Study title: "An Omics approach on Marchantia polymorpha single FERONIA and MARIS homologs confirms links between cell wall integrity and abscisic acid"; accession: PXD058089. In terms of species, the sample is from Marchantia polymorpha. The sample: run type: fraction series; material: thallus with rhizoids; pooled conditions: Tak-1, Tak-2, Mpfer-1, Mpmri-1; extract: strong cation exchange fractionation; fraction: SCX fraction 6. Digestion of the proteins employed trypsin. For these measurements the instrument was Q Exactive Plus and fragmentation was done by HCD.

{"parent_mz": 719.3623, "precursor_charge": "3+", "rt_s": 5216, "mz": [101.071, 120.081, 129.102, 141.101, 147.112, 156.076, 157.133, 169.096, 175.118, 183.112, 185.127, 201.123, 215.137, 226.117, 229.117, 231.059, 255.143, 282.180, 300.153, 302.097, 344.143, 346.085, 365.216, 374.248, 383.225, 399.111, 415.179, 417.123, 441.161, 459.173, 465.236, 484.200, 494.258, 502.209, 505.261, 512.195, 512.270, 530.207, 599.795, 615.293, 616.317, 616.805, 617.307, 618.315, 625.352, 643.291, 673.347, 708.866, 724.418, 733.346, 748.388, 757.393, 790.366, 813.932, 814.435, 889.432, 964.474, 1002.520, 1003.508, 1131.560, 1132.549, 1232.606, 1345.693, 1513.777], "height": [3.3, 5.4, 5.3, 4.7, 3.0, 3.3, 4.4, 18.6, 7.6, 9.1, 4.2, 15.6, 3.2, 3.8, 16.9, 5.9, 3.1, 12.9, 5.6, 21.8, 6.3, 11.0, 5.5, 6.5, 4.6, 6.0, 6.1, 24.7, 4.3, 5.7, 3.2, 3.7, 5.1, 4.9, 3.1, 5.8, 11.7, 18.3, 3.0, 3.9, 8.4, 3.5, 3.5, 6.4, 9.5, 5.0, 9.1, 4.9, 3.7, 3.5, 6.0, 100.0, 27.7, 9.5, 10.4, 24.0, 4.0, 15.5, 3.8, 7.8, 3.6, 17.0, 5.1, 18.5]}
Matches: {"LDDDAIPALTEIVGDEDKAR": "99%"}
PTMs: none | Theoretical neutral mass: 2155.0645 Da | Mass error: +0.3 ppm | Share of listed intensity explained: 86% | Bonds covered: 16 of 19 | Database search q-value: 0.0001 | Source protein: Nucleolar protein 56 (AXG93_2415s1090, A0A176VUP9) | Protein positions: 270-289 | Protein's organism: Marchantia polymorpha | Observed mass: 2155.065 Da | Residues whose order the peaks leave open: L1-D2, E16-D17, K18-A19
Peak labels:
141.101: int. PA-CO
157.133: int. AI-CO
169.096: int. PA
175.118: y1
185.127: int. AI
201.123: a2
215.137: int. LT
229.117: b2
231.059: int. DD
282.180: int. AIP
300.153: int. DAI
302.097: int. DDA
344.143: b3
346.085: int. DDD
374.248: y3
383.225: int. PALT
415.179: int. DDAI
417.123: int. DDDA
441.161: b4-H2O
459.173: b4
502.209: a5
512.195: b5-H2O
512.270: int. PALTE
530.207: b5
615.293: a6
616.805: y11++
617.307: y11++ isotope
618.315: y5
625.352: int. PALTEI
643.291: b6
673.347: y12++
708.866: y13++
733.346: y6
748.388: y14-H2O++
757.393: y14++
790.366: y7
813.932: y15++
814.435: y15++ isotope
889.432: y8
964.474: y18++
1002.520: y9
1131.560: y10
1232.606: y11
1345.693: y12
1513.777: y14